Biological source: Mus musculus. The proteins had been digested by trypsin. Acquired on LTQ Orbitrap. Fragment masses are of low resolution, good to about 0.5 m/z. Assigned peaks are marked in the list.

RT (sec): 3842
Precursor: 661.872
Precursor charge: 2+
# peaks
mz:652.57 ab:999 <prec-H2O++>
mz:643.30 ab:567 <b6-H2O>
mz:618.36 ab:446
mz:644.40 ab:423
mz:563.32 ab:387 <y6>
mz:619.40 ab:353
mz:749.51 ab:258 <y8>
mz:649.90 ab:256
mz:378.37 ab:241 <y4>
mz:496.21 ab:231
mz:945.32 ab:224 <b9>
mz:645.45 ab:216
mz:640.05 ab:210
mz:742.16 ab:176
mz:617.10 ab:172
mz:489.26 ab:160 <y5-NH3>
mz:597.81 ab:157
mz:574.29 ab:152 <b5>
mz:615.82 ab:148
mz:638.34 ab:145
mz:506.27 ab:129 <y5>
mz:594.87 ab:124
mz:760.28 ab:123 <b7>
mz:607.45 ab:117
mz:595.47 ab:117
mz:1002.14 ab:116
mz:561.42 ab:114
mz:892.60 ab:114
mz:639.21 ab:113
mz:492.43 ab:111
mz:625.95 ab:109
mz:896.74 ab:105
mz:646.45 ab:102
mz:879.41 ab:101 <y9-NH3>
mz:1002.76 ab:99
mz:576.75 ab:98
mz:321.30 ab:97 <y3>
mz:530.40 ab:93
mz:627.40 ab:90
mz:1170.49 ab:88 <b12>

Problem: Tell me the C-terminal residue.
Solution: K, that is, lysine.

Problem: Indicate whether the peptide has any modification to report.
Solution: Yes. To be listed: a heavy SILAC label on K13.

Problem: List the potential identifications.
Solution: AIELFSVGQGPAK[+6.0201]
Assignment confidence: confident, 99%
Alternative assignments: none

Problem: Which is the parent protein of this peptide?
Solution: Glycylpeptide N-tetradecanoyltransferase 1 (Nmt1, O70310), residues 95 to 107.